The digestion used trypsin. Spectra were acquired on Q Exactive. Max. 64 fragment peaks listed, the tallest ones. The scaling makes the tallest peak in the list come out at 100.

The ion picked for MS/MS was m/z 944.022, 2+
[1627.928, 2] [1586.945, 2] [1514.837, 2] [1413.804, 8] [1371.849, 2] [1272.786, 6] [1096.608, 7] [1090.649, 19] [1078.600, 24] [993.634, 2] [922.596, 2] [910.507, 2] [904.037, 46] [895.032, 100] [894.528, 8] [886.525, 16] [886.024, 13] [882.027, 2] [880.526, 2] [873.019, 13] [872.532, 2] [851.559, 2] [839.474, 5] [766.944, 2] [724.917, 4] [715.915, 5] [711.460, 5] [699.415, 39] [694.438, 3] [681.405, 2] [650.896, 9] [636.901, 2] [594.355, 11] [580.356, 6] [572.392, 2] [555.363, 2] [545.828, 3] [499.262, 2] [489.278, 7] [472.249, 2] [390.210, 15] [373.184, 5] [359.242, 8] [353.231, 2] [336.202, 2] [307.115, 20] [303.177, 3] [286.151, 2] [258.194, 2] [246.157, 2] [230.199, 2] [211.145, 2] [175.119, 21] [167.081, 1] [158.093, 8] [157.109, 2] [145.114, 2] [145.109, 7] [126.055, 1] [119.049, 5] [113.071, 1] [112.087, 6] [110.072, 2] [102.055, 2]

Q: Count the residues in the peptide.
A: The peptide has 17 residues.

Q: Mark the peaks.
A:
| m/z | ion |
|---|---|
| 175.12 | y1 |
| 246.16 | y2 |
| 303.18 | y3 |
| 390.21 | y4 |
| 489.28 | y5 |
| 699.42 | y7 |
| 258.19 | b1 |
| 359.24 | b2 |
| 555.36 | b4 |
| 711.46 | b5 |
| 157.11 | y1-18 |
| 158.09 | y1-17 |
| 286.15 | y3-17 |
| 373.18 | y4-17 |
| 472.25 | y5-17 |
| 681.41 | y7-18 |
| 839.47 | y9-98 |
| 910.51 | y10-98 |
| 1078.60 | y12-98 |
| 715.92 | y15-98(2+) |
| 694.44 | b5-17 |
| 1090.65 | b10-98 |
| 545.83 | b10-98(2+) |
| 594.36 | b11-98(2+) |
| 650.90 | b12-98(2+) |
| 230.20 | a1 |
| 895.03 | p-98(2+) |
| 211.15 | PI internal |
| 353.23 | PVR internal |
| 112.09 | immonium R-17 |
| 145.11 | whole tag |

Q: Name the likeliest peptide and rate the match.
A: (itraq4)-LTPVRPAAAS(ph)PIVSGAR (confidence 99%)

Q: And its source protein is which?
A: Lysine-specific demethylase 2A (Kdm2a, P59997), residues 549 to 565.